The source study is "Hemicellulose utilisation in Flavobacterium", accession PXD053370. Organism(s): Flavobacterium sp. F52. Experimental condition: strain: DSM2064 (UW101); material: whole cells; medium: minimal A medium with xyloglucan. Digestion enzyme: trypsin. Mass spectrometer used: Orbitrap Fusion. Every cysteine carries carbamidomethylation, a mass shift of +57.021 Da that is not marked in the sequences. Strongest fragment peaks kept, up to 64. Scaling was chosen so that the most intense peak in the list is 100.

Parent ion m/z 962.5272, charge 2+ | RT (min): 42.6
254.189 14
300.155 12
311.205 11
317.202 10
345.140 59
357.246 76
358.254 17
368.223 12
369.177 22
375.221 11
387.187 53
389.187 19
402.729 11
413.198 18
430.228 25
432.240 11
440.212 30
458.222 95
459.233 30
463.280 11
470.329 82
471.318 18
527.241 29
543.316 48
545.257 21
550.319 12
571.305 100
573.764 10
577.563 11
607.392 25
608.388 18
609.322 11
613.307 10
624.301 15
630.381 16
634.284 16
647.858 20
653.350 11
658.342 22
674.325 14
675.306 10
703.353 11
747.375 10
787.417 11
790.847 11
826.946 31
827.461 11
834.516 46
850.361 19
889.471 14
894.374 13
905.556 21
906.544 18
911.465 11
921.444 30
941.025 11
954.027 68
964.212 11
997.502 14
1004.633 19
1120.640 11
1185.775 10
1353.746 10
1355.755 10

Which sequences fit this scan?
TGIDAISFDVANIHLPIK [99%]

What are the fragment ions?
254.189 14 unassigned
300.155 12 IDA internal
311.205 11 unassigned
317.202 10 unassigned
345.140 59 unassigned
357.246 76 y3
358.254 17 unassigned
368.223 12 unassigned
369.177 22 b4-H2O
375.221 11 unassigned
387.187 53 b4
389.187 19 unassigned
402.729 11 unassigned
413.198 18 unassigned
430.228 25 a5
432.240 11 unassigned
440.212 30 b5-H2O
458.222 95 b5
459.233 30 unassigned
463.280 11 unassigned
470.329 82 y4
471.318 18 unassigned
527.241 29 unassigned
543.316 48 unassigned
545.257 21 unassigned
550.319 12 unassigned
571.305 100 b6
573.764 10 unassigned
577.563 11 unassigned
607.392 25 y5
608.388 18 unassigned
609.322 11 unassigned
613.307 10 unassigned
624.301 15 unassigned
630.381 16 unassigned
634.284 16 unassigned
647.858 20 unassigned
653.350 11 unassigned
658.342 22 b7
674.325 14 unassigned
675.306 10 unassigned
703.353 11 unassigned
747.375 10 unassigned
787.417 11 unassigned
790.847 11 unassigned
826.946 31 y15(2+)
827.461 11 unassigned
834.516 46 y7
850.361 19 unassigned
889.471 14 b17(2+)
894.374 13 unassigned
905.556 21 y8
906.544 18 unassigned
911.465 11 unassigned
921.444 30 unassigned
941.025 11 unassigned
954.027 68 prec-NH3(2+)
964.212 11 unassigned
997.502 14 unassigned
1004.633 19 y9
1120.640 11 unassigned
1185.775 10 unassigned
1353.746 10 y12
1355.755 10 unassigned

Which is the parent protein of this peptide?
Hydroxymethylglutaryl-CoA synthase (SAMN02927916_4194, A0ABY0M2H1, Flavobacterium anhuiense), residues 3 to 20; it is shared, with other genes numbering 2.

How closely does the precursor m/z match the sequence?
The computed m/z is 962.5306; the error is therefore -3.5 ppm.

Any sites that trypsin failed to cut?
No site was missed.